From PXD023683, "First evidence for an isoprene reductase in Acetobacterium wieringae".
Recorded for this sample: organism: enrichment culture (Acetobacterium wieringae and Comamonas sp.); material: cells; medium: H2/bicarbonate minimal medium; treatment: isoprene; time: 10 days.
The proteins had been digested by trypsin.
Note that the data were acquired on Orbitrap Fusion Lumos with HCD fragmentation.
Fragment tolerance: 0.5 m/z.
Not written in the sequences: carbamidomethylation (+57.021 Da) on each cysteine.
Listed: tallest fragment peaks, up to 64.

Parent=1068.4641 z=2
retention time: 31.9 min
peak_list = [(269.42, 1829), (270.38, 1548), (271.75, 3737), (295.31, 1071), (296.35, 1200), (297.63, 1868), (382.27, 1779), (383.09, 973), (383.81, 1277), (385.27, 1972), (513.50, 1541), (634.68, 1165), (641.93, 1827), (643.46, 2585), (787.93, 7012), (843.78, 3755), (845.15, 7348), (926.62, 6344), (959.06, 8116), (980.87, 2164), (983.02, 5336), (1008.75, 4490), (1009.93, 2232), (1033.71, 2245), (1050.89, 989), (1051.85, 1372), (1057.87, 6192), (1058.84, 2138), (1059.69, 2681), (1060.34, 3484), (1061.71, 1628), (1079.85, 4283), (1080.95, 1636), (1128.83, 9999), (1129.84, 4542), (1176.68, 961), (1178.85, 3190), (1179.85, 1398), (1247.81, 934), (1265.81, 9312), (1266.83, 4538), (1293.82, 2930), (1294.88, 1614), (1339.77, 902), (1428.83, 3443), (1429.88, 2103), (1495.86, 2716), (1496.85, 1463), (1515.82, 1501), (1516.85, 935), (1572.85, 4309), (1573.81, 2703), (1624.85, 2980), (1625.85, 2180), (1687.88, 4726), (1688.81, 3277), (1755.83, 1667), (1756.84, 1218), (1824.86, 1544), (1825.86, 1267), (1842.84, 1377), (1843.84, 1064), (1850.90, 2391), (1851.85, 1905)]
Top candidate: ATLYDGSYHAVDSDEMSFK
Assignment confidence: very high, 99%
Lower-ranked matches: none
Monoisotopic mass: 2134.9154 Da | Precursor mass error: -0.8 ppm | Cleavages seen: 14 of 18 | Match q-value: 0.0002 | Residues the ladder does not order: A1-L3, S13-D14, F18-K19
Marked peaks: y10 = 1128.83, y11 = 1265.81, y9 = 1057.87, y15 = 1687.88, y10 isotope = 1129.84, y11 isotope = 1266.83, b9 = 1008.75, y14 = 1572.85, b10 = 1079.85, y7 = 843.78, y12 = 1428.83, y15 isotope = 1688.81, b11 = 1178.85, b15 = 1624.85, b12 = 1293.82, b14 = 1495.86, y14 isotope = 1573.81, parent-H2O 2+ = 1059.69, y16 = 1850.90, b9 isotope = 1009.93, b15 isotope = 1625.85, y9 isotope = 1058.84, y12 isotope = 1429.88, y16 isotope = 1851.85, b16 = 1755.83, b10 isotope = 1080.95, b10-H2O = 1061.71, b12 isotope = 1294.88, b17-H2O = 1824.86, y13 = 1515.82, b14 isotope = 1496.85, b11 isotope = 1179.85, b17 = 1842.84, b17-H2O isotope = 1825.86, b16 isotope = 1756.84, b17 isotope = 1843.84, y13 isotope = 1516.85, y11-H2O = 1247.81